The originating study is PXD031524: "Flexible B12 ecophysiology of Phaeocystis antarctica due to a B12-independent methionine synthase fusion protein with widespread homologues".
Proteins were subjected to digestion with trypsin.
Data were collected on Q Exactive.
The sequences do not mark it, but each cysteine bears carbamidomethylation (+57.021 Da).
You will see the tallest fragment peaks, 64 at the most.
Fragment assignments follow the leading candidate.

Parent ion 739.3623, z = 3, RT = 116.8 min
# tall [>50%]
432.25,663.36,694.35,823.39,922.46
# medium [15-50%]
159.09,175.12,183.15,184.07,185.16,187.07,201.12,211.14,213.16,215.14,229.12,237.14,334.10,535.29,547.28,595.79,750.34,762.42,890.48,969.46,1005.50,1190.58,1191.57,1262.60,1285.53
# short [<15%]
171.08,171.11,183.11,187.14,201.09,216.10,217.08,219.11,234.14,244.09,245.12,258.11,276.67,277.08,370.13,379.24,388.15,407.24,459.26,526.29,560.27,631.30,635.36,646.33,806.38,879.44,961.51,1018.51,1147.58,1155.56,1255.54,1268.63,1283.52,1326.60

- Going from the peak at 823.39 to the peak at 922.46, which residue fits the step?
  The distance between the peaks is 99.07, which fits the residue mass of valine (V), 99.07.

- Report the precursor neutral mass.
  It is 2215.065 Da, since (m/z − 1.00728) × 3 gives that value.

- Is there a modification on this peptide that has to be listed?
  Yes: oxidation on M12.

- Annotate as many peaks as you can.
  175.12 is y1+, 432.25 is y4+, 547.28 is y5+, 694.35 is y6+, 823.39 is y7+, 922.46 is y8+, 1255.54 is y11+, 1326.60 is y12+, 237.14 is b2+, 407.24 is b4+, 535.29 is b5+, 663.36 is b6+, 762.42 is b7+, 890.48 is b8+, 961.51 is b9+, 1147.58 is b11+, 1005.50 is y9-CH4SO+, 1262.60 is y12-CH4SO+, 646.33 is b6-NH3+, 379.24 is a4+, 635.36 is a6+, 171.11 is internal GL, 187.07 is internal GE, 201.12 is internal VE-CO, 229.12 is internal VE, 258.11 is internal AGE, 277.08 is internal EM(ox), 334.10 is internal GEM(ox)

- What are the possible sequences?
  VHGLQQVQAGEM(ox)VEFDSGLR
Assignment confidence: 99%

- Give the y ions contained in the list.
  y1, y4, y5, y6, y7, y8, y11 and y12.

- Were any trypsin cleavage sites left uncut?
  Zero.

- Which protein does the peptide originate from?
  ATP synthase subunit alpha (PANT1444_LOCUS12578, A0A7S0HS29), residues 92 to 111.

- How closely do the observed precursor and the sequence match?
  That is an error of -1.8 ppm, since the calculated m/z is 739.3637.